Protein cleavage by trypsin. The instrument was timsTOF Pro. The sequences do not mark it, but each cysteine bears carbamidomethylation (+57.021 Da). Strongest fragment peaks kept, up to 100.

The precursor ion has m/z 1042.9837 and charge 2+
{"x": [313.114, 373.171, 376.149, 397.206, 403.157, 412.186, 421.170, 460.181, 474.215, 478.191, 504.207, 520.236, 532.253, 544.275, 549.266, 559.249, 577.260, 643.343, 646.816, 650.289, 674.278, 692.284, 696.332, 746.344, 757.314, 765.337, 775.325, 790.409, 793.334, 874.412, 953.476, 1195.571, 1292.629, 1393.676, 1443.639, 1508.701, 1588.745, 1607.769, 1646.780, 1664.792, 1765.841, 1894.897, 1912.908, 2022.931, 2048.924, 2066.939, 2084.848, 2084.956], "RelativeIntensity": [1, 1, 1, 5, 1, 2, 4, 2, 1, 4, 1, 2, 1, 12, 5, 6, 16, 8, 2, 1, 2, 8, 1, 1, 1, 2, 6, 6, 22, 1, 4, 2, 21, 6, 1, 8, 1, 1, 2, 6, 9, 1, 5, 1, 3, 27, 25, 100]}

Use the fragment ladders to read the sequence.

The precursor is at m/z 1042.9837, its charge is 2+, and its neutral mass is 2083.953 Da.

y series, read from the C-terminus, beginning at water plus a proton (19.018):
y(n) 397.206: +378.188 = an unresolved gap
y(n) 544.275: +147.069 = F
y(n) 643.343: +99.068 = V
y(n) 790.409: +147.066 = F
y(n) 953.476: +163.067 = Y
y(n) 1195.571: +242.095 = a mass that would fit N + Q
y(n) 1292.629: +97.058 = P
y(n) 1393.676: +101.047 = T
y(n) 1508.701: +115.025 = D
y(n) 1607.769: +99.068 = V
y(n) 1664.792: +57.023 = G
y(n) 1765.841: +101.049 = T
y(n) 1912.908: +147.067 = F
Step from the last y ion to MH+: 172.05 = a mass that would fit D + G

Stepping through the b ions from the N-terminus, beginning from a proton (1.007):
b(n) 421.170: +420.163 = an unresolved gap
b(n) 478.191: +57.021 = G
b(n) 577.260: +99.069 = V
b(n) 692.284: +115.024 = D
b(n) 793.334: +101.050 = T

That gives <172.05>FTGVDTP<242.095>YFVF<378.188>; these steps do not settle the rest.

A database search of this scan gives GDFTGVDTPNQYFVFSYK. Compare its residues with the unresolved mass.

172.05 Da is GD, whose residues add up to 172.048.
242.095 Da is NQ, whose residues add up to 242.102.
378.188 Da is SYK, whose residues add up to 378.190.
The peptide's calculated mass is 2083.953 Da.

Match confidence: secure, 99%
What each peak is: 397.21 is y3; 544.28 is y4; 643.34 is y5; 790.41 is y6; 953.48 is y7; 1195.57 is y9; 1292.63 is y10; 646.82 is y10++; 1393.68 is y11; 1508.70 is y12; 1607.77 is y13; 1664.79 is y14; 1765.84 is y15; 1912.91 is y16; 421.17 is b4; 478.19 is b5; 577.26 is b6; 692.28 is b7; 793.33 is b8; 746.34 is y12-NH3++; 1646.78 is y14-H2O; 874.41 is y15-H2O++; 1894.90 is y16-H2O; 403.16 is b4-H2O; 460.18 is b5-H2O; 559.25 is b6-H2O; 674.28 is b7-H2O; 775.33 is b8-H2O; 549.27 is a6; 765.34 is a8; 2084.96 is prec; 373.17 is internal TGVD; 650.29 is internal PNQYF